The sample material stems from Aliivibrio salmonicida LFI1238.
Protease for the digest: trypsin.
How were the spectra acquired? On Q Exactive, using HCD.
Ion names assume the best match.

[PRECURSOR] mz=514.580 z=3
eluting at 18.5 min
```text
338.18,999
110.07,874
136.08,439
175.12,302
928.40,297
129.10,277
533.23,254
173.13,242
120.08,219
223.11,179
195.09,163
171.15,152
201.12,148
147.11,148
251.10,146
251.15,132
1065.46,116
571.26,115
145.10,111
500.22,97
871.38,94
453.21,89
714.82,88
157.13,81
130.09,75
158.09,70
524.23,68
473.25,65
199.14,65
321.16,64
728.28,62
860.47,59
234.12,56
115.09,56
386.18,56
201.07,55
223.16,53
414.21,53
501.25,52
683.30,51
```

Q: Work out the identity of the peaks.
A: imm(H) (110.07), imm(Y) (136.08), y1-NH3 (158.09), a2 (173.13), y1 (175.12), int HG (195.09), b2 (201.12), int SY-CO (223.11), int LH-CO (223.16), int SY (251.10), int LH (251.15), y2-NH3 (321.16), y2 (338.18), int YLH (414.21), y3 (453.21), int SYLH (501.25), y9-H2O++ (524.23), y9++ (533.23), y5 (683.30), y12++ (714.82), y7 (871.38), y8 (928.40), y9 (1065.46)

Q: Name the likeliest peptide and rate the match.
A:
* LSYLHGTSTEDYR (very strong)
Likely co-fragmented peptide: RGGDNALDLDKEIK (3+), giving y1 (147.11), b4 (386.18), b5 (500.22), b6 (571.26), y7 (860.47)